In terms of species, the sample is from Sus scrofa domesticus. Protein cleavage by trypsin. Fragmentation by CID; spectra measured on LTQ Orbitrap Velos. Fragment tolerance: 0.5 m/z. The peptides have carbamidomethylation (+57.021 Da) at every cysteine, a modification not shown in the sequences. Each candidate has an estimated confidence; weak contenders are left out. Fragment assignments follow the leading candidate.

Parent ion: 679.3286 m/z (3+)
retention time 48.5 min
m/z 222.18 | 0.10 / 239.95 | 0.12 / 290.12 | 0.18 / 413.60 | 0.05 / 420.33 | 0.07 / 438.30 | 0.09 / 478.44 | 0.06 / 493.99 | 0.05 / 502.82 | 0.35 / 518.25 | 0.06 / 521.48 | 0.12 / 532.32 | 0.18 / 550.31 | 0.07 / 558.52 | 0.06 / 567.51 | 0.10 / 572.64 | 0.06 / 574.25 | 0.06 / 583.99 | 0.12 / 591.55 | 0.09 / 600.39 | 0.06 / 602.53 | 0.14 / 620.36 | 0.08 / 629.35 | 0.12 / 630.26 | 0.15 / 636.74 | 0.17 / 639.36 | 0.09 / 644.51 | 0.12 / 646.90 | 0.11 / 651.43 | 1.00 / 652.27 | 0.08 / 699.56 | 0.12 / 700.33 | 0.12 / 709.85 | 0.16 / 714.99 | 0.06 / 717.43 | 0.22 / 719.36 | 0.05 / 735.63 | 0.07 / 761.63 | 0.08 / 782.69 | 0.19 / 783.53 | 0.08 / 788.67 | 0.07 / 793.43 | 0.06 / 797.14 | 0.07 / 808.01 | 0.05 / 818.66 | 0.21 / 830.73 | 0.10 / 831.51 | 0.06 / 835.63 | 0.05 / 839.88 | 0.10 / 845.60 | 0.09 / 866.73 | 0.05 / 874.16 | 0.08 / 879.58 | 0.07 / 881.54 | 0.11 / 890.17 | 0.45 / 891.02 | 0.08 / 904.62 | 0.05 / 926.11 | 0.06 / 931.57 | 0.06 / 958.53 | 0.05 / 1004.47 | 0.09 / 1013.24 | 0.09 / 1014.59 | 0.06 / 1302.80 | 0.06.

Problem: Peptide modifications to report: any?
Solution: Negative.

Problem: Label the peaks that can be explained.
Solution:
ion	m/z
y(2)	290.12
y(4)	532.32
y(6)	761.63
y(7)	818.66
y(8)	1004.47
y(8)^2	502.82
y(9)^2	567.51
y(11)^2	651.43
y(13)^2	782.69
y(14)^2	839.88
y(15)^2	890.17
y(16)^3	636.74
b(5)	620.36
b(15)^2	874.16
b(16)^2	931.57
b(6)-H2O	717.43
b(11)-H2O^2	629.35

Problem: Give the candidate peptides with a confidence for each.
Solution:
1) EKTNFDPAEWGTKIEDR, 0.99

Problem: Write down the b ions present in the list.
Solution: b5, b15 and b16.

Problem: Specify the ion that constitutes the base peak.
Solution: The ion y(11)^2 gives the peak at m/z 651.43; it corresponds to the last 11 residues (PAEWGTKIEDR), charge 2+.

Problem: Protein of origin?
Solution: Sperm surface protein Sp17 (SPA17, A0A8D0M0X5), residues 51 to 67.

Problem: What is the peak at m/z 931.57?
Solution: Peak m/z 931.57 -> b(16)^2: the first 16 residues (EKTNFDPAEWGTKIED), charge 2+.